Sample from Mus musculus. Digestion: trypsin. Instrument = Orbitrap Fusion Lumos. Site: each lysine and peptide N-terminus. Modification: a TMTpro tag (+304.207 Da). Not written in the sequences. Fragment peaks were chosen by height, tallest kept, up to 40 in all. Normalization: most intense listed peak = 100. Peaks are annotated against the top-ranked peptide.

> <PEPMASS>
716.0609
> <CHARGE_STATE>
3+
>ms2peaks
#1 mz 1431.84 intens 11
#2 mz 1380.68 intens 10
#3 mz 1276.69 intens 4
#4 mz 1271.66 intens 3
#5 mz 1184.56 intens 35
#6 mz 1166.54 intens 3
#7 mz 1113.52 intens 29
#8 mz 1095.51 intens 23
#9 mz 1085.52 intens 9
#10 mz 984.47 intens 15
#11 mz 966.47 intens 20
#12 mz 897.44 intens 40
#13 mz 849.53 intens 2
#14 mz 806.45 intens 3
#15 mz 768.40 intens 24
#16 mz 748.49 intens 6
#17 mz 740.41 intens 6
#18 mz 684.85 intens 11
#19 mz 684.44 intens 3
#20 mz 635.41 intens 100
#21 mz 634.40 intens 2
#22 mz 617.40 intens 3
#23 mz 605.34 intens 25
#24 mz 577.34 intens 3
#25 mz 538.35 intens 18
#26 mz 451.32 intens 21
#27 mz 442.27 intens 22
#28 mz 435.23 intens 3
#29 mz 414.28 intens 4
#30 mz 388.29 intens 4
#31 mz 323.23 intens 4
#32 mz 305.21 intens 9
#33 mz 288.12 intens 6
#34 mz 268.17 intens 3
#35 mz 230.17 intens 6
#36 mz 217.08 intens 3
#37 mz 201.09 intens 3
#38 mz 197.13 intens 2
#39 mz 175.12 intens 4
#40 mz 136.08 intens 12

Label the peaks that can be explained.
451.32 (y1+); 538.35 (y2+); 635.41 (y3+); 748.49 (y4+); 849.53 (y5+); 442.27 (b1+); 605.34 (b2+); 768.40 (b3+); 897.44 (b4+); 984.47 (b5+); 1113.52 (b6+); 1184.56 (b7+); 617.40 (y3-H2O+); 966.47 (b5-H2O+); 1095.51 (b6-H2O+); 1166.54 (b7-H2O+); 1380.68 (b9-H2O+); 414.28 (a1+); 577.34 (a2+); 740.41 (a3+); 1085.52 (a6+); 201.09 (int. EA); 217.08 (int. ES); 288.12 (int. SEA); 136.08 (imm. Y); 305.21 (intact tag)

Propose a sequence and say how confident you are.
HYYESEALTIPSK (confidence 0.99)

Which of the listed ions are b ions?
b1, b2, b3, b4, b5, b6 and b7.

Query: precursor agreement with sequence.
Expected m/z 716.0607; deviation +0.3 ppm.

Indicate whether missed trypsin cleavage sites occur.
No missed cleavages.

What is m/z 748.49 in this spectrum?
The ion at m/z 748.49 is y4+, corresponding to the last 4 residues (IPSK), charge 1+.